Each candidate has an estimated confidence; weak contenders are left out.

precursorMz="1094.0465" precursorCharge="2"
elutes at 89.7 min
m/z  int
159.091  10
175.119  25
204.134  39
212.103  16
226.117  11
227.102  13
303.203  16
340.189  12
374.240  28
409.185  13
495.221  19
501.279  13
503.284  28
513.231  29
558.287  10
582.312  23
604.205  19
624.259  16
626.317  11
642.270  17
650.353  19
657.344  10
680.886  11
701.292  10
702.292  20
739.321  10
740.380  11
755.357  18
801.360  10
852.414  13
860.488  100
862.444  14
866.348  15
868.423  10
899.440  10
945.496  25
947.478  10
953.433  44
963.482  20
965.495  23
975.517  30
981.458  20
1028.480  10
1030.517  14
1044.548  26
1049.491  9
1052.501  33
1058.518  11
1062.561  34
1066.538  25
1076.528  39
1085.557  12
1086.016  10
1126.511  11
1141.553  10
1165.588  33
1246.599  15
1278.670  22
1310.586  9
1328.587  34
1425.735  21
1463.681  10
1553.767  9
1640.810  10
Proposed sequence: FSPNTSQFLLVSSW[+15.9949]DTSVR [0.35]
Observed mass: 2186.078 Da
Ions assigned: 175.119 is y1; 953.433 is y8; 1052.501 is y9; 1165.588 is y10; 1278.670 is y11; 1425.735 is y12; 862.444 is y15-H2O 2+; 159.091 is imm. W

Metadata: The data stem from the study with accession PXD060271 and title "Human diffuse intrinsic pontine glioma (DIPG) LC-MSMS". Material from Homo sapiens was analysed. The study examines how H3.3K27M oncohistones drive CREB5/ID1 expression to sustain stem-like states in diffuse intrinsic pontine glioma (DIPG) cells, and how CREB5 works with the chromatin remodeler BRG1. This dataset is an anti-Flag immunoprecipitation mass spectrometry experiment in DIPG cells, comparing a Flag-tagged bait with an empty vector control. Proteins were cut into peptides with trypsin. Spectra were acquired by HCD fragmentation; the instrument was Q Exactive HF.